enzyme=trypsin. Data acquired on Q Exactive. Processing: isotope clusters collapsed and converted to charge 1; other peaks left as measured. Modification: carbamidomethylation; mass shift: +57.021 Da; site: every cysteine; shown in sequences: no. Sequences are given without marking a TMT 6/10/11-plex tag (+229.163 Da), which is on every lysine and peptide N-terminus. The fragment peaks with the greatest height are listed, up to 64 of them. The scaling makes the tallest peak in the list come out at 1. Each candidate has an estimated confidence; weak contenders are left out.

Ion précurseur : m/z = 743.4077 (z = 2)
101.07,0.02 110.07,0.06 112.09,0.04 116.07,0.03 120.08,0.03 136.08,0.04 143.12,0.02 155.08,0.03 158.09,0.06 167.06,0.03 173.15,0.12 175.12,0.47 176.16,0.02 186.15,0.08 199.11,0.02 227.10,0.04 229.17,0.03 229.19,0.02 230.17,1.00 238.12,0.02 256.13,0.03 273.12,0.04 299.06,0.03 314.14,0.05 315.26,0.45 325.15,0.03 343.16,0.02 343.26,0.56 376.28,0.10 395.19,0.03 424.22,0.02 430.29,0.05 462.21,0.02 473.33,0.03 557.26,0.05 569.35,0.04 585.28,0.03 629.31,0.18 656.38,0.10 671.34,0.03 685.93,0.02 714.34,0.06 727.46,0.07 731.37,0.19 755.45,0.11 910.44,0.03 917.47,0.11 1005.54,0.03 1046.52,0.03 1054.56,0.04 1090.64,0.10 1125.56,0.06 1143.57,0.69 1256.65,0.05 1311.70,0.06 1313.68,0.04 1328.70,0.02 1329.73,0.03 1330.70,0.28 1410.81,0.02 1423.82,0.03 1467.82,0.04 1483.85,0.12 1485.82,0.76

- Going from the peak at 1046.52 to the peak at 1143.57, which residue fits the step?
  The observed gap, 97.05, agrees with the residue mass of proline (P), 97.05.

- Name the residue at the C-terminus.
  Arginine, symbol R.

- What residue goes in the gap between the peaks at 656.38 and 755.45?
  Spacing 99.07 -> valine (V), residue mass 99.07.

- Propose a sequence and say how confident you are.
  LPESVPGTSVDR
Est. probability: 0.99

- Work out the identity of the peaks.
  112.09 (imm R-NH3), 155.08 (PG internal), 158.09 (y1-NH3), 175.12 (y1), 199.11 (PE-CO internal), 227.10 (PE internal), 230.17 (cleaved tag), 238.12 (PGT-H2O internal), 256.13 (PGT internal), 273.12 (y2-NH3), 314.14 (PES internal), 315.26 (a1), 343.16 (PGTS internal), 343.26 (b1), 557.26 (PGTSVD internal), 569.35 (b3), 656.38 (b4), 714.34 (y7-NH3), 727.46 (a5), 731.37 (y7), 755.45 (b5), 917.47 (y9), 1046.52 (y10), 1125.56 (y11-H2O), 1143.57 (y11), 1311.70 (b11), 1485.82 (parent)

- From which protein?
  Acetyl-CoA C-acyltransferase (H16_B0759, Q0K368), residues 76 to 87.

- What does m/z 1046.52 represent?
  m/z 1046.52 is labelled y10, which refers to the last 10 residues (ESVPGTSVDR), charge 1+.

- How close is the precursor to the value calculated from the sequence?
  The error is -2.0 ppm relative to the theoretical m/z of 743.4092.